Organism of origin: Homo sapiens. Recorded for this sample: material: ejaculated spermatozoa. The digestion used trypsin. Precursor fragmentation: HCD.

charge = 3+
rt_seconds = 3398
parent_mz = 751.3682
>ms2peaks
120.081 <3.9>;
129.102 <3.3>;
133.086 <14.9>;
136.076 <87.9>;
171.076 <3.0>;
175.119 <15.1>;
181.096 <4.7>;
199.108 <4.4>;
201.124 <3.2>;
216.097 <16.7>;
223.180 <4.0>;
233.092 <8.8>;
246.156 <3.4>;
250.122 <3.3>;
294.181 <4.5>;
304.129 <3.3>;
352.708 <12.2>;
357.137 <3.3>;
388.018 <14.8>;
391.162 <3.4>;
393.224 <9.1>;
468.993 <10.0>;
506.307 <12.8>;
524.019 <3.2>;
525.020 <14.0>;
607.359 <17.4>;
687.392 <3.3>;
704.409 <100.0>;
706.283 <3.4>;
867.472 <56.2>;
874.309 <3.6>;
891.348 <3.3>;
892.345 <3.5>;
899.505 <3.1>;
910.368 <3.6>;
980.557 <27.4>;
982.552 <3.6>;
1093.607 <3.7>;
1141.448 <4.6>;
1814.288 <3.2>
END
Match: TNYGEEGSAYSLLYPTIFAR
Estimated probability: 90%
Calculated mass: 2251.0797 Da; Mass error: +1.4 ppm; Share of listed intensity explained: 76%; Cleavages seen: 9 of 19; Source protein: EF-hand domain-containing family member B (EFHB, Q8N7U6); Location: 741-760; Organism: Homo sapiens; Order taken from the database: T1-N2, Y3-L12
Annotated peaks: y1 (175.12); y2 (246.16); y3 (393.22); y4 (506.31); y5 (607.36); y6 (704.41); y6++ (352.71); y7 (867.47); y8 (980.56); b2 (216.10); b9-H2O (891.35); b11-H2O (1141.45); int. PT-H2O (181.10); int. PT (199.11); int. SL (201.12); imm F (120.08); imm Y (136.08); b9-H2O isotope (892.35)